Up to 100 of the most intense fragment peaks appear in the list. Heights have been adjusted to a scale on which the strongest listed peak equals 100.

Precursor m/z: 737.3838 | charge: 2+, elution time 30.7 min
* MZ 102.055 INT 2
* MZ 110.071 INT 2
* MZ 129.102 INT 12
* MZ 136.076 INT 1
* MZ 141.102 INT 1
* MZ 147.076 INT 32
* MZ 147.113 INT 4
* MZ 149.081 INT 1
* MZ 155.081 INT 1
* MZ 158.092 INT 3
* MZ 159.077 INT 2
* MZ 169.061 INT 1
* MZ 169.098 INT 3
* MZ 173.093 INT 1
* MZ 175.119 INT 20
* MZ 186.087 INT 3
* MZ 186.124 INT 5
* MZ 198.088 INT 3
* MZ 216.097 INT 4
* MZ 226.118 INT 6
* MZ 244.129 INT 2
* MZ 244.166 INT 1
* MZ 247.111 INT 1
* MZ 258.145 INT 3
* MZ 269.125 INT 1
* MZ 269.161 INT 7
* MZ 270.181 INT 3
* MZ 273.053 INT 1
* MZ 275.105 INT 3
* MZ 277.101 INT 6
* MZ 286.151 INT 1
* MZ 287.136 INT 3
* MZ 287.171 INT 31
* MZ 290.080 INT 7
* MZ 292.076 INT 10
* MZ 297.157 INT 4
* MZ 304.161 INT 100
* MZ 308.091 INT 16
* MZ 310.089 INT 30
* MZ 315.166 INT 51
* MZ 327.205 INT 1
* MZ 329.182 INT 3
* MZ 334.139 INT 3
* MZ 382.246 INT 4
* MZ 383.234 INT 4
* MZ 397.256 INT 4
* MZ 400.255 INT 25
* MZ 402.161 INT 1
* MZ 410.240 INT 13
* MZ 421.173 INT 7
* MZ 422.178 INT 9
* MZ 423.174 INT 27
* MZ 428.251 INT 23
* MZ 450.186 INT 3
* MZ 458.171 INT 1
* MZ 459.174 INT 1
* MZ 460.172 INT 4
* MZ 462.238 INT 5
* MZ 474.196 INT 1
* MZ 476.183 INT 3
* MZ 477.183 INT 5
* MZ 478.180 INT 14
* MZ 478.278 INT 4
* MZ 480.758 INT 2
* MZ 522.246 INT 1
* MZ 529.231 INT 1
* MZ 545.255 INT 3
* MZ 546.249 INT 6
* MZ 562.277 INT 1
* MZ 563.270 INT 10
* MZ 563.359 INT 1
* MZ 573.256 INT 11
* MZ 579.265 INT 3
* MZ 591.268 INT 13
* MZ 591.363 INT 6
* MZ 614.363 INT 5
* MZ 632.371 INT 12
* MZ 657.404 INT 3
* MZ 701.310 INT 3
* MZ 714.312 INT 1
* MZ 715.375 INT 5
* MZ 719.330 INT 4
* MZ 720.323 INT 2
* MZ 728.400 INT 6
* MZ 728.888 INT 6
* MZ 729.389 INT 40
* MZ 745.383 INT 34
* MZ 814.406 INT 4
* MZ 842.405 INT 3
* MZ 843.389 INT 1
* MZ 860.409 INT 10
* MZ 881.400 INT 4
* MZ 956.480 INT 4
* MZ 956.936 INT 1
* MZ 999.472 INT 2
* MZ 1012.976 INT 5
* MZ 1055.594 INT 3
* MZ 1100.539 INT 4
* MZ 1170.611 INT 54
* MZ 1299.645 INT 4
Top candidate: ATALTRDGAVVDER
Confidence: confident
Chemical formula: C60H104N20O23 | Monoisotopic mass: 1472.7583 Da | Precursor mass error: -3.6 ppm | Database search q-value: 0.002 | Neutral mass: 1472.753 Da | Order taken from the database: A1-T2, L4-R6, G8-D12
Peak identities:
mz,ion
175.119,y1
304.161,y2
745.383,y7
860.409,y8
173.093,b2
244.129,b3
614.363,b6
729.389,b7
1170.611,b12
1299.645,b13
158.092,y1-NH3
286.151,y2-H2O
287.136,y2-NH3
402.161,y3-NH3
842.405,y8-H2O
843.389,y8-NH3
1100.539,y10-NH3
155.081,b2-H2O
226.118,b3-H2O
270.181,int AVV
327.205,int GAVV
102.055,imm(E)

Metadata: Organism: Methylocystis hydrogenophila. The sample: strain: SC2; material: cells. Protease: trypsin. The instrument used was Q Exactive.